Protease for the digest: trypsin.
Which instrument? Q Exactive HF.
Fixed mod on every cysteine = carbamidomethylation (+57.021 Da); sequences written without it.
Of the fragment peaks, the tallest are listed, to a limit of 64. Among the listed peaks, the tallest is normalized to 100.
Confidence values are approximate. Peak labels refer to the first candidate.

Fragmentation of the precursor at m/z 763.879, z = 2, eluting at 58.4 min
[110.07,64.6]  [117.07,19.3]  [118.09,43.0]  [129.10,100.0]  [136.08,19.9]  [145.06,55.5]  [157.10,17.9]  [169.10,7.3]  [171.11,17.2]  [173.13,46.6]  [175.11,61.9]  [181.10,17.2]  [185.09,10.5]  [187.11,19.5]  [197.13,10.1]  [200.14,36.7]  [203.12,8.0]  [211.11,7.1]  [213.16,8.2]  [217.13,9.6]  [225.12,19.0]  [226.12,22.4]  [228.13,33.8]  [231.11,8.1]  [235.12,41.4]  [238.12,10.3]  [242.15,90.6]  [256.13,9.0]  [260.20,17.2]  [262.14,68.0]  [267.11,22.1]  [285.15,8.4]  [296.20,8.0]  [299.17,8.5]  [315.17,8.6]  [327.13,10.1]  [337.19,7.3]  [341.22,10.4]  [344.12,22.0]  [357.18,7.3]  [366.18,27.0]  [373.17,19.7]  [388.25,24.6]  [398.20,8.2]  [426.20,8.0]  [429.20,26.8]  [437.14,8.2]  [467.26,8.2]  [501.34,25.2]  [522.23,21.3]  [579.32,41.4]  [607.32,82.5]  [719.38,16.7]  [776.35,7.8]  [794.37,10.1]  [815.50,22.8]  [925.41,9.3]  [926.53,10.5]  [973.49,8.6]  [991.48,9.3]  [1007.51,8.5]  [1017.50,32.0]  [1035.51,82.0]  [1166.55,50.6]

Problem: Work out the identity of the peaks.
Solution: y1 at 118.09; y2 at 175.11; y3 at 262.14; b2 at 242.15; b3 at 341.22; b5 at 607.32; b9 at 1035.51; b10 at 1166.55; y2-H2O at 157.10; b2-NH3 at 225.12; b9-H2O at 1017.50; a5 at 579.32; a9 at 1007.51; internal-QVE at 357.18; internal-VEH at 366.18; internal-PTTE at 429.20; imm. H at 110.07

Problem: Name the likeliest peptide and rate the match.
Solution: LQVEHPTTEMVSGV (high)

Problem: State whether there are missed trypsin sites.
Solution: Missed cleavages: none.

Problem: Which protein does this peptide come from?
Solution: Acetyl-CoA carboxylase (ACC1, Q00955), residues 384 to 397.

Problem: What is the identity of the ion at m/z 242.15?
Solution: It is b2 at m/z 242.15: the first 2 residues (LQ), charge 1+.